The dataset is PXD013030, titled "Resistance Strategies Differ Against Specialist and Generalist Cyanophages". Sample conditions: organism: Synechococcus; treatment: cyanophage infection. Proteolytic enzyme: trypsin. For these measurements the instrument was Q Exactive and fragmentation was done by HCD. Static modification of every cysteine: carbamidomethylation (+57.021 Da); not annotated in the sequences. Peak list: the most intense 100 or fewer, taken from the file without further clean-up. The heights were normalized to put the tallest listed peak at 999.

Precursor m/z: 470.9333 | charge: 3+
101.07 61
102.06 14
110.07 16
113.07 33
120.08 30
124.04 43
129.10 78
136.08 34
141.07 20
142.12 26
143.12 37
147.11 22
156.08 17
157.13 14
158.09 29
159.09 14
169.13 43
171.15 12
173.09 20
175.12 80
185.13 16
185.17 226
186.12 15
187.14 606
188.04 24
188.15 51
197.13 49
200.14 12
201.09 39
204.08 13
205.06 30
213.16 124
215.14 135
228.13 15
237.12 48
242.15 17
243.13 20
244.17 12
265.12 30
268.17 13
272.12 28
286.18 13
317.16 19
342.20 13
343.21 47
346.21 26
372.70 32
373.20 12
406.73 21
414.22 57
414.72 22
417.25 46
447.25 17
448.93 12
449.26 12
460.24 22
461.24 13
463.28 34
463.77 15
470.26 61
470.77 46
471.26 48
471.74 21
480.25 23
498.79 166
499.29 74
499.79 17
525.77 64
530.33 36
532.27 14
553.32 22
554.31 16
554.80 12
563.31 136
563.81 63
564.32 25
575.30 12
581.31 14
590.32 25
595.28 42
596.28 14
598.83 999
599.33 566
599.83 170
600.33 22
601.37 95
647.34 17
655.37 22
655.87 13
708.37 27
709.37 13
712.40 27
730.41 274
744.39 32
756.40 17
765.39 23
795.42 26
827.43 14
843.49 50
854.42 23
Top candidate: TIAEAINQARPAR (prob. 0.99)
Mods: none
Elemental formula: C59H103N21O19
Bonds covered: 7 of 12
Stretches of unproven order: A5-I6, N7-R10, P11-A12
Peak labels: Imm-Q at 101.07 | Imm-E at 102.06 | int(IA-CO) at 157.13 | y1-NH3 at 158.09 | int(AE-CO) at 173.09 | y1 at 175.12 | int(IA) at 185.13 | a2 at 187.14 | a2 13C at 188.15 | b2-H2O at 197.13 | int(IN-CO) at 200.14 | int(AE) at 201.09 | b2 at 215.14 | int(IN) at 228.13 | b3-H2O at 268.17 | int(AEA) at 272.12 | b3 at 286.18 | y3 at 343.21 | y7++ at 406.73 | y9++ at 498.79 | y9++ 13C at 499.29 | y9++ 13C2 at 499.79 | y5-NH3 at 553.32 | y10-H2O++ at 554.31 | y10-NH3++ at 554.80 | y10++ at 563.31 | y10++ 13C at 563.81 | y10++ 13C2 at 564.32 | y11-NH3++ at 590.32 | y11++ at 598.83 | y11++ 13C at 599.33 | y11++ 13C2 at 599.83 | y11++ 13C3 at 600.33 | y12++ at 655.37 | y12++ 13C at 655.87 | y7-NH3 at 795.42